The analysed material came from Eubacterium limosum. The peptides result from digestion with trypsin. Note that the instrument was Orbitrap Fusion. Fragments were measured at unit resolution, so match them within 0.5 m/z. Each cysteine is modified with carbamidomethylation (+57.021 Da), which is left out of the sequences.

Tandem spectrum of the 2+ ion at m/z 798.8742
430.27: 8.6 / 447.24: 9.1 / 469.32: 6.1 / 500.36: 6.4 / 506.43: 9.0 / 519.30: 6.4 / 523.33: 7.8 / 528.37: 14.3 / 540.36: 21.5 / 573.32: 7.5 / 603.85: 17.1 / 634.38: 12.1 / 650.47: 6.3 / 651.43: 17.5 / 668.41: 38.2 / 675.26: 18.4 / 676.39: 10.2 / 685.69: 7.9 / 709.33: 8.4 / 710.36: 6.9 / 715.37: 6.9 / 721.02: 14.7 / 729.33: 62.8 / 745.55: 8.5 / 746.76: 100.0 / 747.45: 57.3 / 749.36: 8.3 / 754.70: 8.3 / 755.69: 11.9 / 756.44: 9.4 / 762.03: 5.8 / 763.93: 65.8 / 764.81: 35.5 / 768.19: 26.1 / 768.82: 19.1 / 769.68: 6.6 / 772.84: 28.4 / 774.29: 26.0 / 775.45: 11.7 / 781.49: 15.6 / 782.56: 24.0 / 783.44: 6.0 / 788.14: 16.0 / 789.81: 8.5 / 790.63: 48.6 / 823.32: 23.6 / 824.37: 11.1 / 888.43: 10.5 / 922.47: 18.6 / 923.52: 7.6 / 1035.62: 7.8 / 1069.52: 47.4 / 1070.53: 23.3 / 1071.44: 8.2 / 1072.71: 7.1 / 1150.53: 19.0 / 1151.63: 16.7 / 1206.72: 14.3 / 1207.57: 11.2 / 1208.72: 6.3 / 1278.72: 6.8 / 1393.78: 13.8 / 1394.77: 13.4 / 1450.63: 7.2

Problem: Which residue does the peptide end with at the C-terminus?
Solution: Lysine [K].

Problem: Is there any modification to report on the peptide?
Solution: Nope.

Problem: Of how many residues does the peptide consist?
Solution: Its length is 14 residues.

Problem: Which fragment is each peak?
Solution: [(447.24, "y4"), (709.33, "y6 +FD"), (823.32, "y7 +N"), (922.47, "y8 +V"), (1069.52, "y9 +F"), (603.85, "y10++ +H"), (721.02, "y12++ +AY"), (749.36, "y13++ +G"), (528.37, "b5"), (675.26, "b6 +F"), (774.29, "b7 +V"), (888.43, "b8 +N"), (1035.62, "b9 +F"), (1150.53, "b10 +D"), (1278.72, "b11 +Q"), (1450.63, "b13 +DG"), (430.27, "y4-NH3"), (756.44, "b7-H2O"), (500.36, "a5"), (789.81, "prec-H2O++"), (676.39, "b6 M+1"), (775.45, "b7 M+1"), (824.37, "y7 M+1"), (923.52, "y8 M+1"), (1070.53, "y9 M+1"), (1151.63, "b10 M+1")]

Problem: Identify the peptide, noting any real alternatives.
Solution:
  VGAYHFVNFDQDGK 99%

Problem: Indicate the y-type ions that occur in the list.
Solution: y4, y6, y7, y8, y9, y10, y12 and y13.

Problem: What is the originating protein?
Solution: GH25 family lysozyme (B2M23_15480, A0AAC9QWC0), residues 98 to 111.

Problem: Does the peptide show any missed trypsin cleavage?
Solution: None.

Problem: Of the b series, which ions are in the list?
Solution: b5, b6, b7, b8, b9, b10, b11 and b13.